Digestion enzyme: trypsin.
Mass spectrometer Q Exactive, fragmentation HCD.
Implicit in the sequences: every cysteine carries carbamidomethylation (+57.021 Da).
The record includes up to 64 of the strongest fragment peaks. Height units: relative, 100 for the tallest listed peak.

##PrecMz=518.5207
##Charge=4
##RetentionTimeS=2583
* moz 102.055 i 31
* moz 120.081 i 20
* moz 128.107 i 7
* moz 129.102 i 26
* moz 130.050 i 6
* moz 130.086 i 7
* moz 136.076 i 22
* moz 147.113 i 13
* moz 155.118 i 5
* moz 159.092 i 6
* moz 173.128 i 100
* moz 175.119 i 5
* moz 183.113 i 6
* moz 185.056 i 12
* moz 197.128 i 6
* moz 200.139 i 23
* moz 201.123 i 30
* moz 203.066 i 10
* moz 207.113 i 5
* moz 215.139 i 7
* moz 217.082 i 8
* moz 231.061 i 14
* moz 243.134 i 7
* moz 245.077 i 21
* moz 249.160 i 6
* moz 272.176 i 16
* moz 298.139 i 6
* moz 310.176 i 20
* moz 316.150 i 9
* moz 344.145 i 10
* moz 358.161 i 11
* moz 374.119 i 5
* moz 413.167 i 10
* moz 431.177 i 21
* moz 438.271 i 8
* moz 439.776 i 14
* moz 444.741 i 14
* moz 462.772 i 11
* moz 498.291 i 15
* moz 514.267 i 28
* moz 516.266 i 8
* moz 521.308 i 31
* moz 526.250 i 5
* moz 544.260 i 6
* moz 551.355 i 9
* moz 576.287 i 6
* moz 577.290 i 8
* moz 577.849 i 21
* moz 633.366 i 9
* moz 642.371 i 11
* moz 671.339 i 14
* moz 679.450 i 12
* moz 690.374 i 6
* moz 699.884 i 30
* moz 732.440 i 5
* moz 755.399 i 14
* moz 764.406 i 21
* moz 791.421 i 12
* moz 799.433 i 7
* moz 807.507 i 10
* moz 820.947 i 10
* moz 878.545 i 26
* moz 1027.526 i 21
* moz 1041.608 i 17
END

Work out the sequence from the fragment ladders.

The precursor's neutral mass is 2070.054 Da, given m/z 518.5207 and charge 4+.

y ions read from the C-terminal end; the starting point is water plus a proton (19.018):
y1 147.113: +128.095 = K
y2 310.176: +163.063 = Y
y3 438.271: +128.095 = K
y4 551.355: +113.084 = L/I
y5 679.450: +128.095 = K
y6 807.507: +128.057 = Q
y7 878.545: +71.038 = A
y8 1041.608: +163.063 = Y
Going from the last y ion to the whole peptide (MH+): 1029.45 = a gap, left open

The b series goes from the N-terminus, and its starting value is a proton (1.007):
b2 201.123: +200.116 = a gap that fits L/I + S, or T + V (order open)
b3 316.150: +115.027 = D
b4 431.177: +115.027 = D
b5 544.260: +113.083 = L/I

From b 544.260, y 1041.608 and the neutral mass: 486.20 = a gap, left open

Partial sequence: (200.116 Da)DDL(486.20 Da)YAQKLKYK. Any L could be I.

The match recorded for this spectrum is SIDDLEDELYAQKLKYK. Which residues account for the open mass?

- SI: calculated 200.116, observed 200.116
- EDEL: calculated 486.196, observed 486.20
The peptide's calculated mass is 2070.052 Da.

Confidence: high
Fragment assignments:
| m/z | ion |
|---|---|
| 173.128 | a2 |
| 521.308 | y8++ |
| 102.055 | imm(E) |
| 699.884 | y11++ |
| 201.123 | b2 |
| 514.267 | parent-NH3++++ |
| 129.102 | y1-H2O |
| 878.545 | y7 |
| 136.076 | imm(Y) |
| 245.077 | internal ED |
| 431.177 | b4 |
| 764.406 | y12++ |
| 577.849 | y9++ |
| 310.176 | y2 |
| 1041.608 | y8 |
| 439.776 | y7++ |
| 231.061 | internal DD |
| 755.399 | y12-H2O++ |
| 147.113 | y1 |
| 679.450 | y5 |
| 642.371 | y10++ |
| 358.161 | internal DLE |
| 820.947 | y13++ |
| 203.066 | internal DD-CO |
| 413.167 | b4-H2O |
| 344.145 | internal IDD |
| 807.507 | y6 |
| 551.355 | y4 |
| 316.150 | b3 |
| 633.366 | y10-H2O++ |
| 217.082 | internal ED-CO |
| 516.266 | a5 |
| 438.271 | y3 |
| 215.139 | internal LE-CO |
| 243.134 | internal LE |
| 130.086 | y1-NH3 |
| 183.113 | b2-H2O |
| 544.260 | b5 |
| 298.139 | b3-H2O |
| 526.250 | b5-H2O |
| 374.119 | internal EDE |